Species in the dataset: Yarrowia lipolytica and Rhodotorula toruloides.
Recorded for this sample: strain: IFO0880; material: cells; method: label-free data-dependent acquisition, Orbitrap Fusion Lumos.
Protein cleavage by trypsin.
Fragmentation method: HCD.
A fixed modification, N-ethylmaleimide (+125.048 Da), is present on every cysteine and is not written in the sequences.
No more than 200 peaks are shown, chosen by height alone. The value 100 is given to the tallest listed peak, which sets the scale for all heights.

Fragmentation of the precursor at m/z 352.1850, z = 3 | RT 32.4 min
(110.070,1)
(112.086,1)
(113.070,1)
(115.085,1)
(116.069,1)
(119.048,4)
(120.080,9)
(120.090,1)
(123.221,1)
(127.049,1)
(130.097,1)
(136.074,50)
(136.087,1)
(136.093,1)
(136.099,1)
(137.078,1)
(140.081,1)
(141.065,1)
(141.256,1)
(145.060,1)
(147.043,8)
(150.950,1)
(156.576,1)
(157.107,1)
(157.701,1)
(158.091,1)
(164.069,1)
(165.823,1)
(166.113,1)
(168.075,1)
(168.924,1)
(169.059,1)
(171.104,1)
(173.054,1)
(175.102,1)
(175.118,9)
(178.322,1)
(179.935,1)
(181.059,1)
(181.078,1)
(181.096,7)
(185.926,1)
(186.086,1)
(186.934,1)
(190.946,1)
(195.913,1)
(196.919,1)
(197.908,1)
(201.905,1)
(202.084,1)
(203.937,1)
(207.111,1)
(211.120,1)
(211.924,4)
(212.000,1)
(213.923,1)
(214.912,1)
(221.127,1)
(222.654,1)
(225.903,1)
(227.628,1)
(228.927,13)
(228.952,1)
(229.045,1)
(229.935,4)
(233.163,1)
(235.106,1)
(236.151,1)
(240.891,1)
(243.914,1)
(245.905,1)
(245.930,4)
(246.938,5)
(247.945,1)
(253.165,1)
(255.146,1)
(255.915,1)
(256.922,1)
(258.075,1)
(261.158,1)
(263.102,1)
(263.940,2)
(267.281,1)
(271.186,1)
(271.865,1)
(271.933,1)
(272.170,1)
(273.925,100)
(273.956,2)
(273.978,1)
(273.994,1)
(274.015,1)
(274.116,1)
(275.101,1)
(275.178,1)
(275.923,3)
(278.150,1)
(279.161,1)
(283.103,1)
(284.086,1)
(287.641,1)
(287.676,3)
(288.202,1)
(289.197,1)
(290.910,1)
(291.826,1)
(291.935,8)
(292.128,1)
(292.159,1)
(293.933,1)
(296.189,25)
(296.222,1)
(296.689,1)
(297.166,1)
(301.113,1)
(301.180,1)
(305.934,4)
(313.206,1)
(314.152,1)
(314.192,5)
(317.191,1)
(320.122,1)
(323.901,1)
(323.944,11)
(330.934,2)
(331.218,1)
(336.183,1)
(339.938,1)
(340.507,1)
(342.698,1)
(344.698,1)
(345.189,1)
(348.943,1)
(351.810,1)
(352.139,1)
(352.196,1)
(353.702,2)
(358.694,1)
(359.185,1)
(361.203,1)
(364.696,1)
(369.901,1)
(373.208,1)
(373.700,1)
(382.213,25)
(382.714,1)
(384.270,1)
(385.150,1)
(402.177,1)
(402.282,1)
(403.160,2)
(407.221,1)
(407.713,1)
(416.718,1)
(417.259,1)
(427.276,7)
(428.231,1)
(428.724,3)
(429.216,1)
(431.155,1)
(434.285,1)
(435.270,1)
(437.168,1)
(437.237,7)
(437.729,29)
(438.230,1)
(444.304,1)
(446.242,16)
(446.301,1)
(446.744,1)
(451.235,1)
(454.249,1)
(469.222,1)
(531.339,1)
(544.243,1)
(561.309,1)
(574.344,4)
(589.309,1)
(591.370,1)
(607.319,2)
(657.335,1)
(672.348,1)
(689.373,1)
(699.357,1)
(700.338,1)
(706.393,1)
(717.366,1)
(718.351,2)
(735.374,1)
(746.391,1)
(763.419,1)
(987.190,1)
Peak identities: y1 +R (175.118), y2 +R (331.218), y2++ (166.113), y3 +L (444.304), y3++ (222.654), y4 +F (591.370), y4++ (296.189), y5 +D (706.393), y6 +G (763.419), y6++ (382.213), y6+++ (255.146), y7++ +Q (446.242), b2 +YQ (292.128), y1-H2O (157.107), y1-NH3 (158.091), y2-NH3 (314.192), y3-NH3 (427.276), y4-NH3 (574.344), y4-NH3++ (287.676), y5-NH3 (689.373), y5-H2O++ (344.698), y5-NH3++ (345.189), y6-NH3 (746.391), y6-H2O++ (373.208), y6-NH3++ (373.700), y7-H2O++ (437.237), y7-NH3++ (437.729), b2-H2O (274.116), b2-NH3 (275.101), GD-CO internal (145.060), GD internal (173.054), QG internal (186.086), FL-CO internal (233.163), DF-CO internal (235.106), FL internal (261.158), DF internal (263.102), QGD internal (301.113), GDF internal (320.122), FLR internal (417.259), immonium R-NH3 (112.086), immonium F (120.080), immonium Y (136.074), y4++ isotope (296.689), y6++ isotope (382.714), y7-NH3++ isotope (438.230), y7++ isotope (446.744)
Assignment: YQGDFLRR
Chance of being right: 0.99
Alternatives: none in contention
Modifications: none
Formula: C47H71N15O13
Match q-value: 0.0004
Measured neutral mass: 1053.533 Da
Residues whose order the peaks leave open: none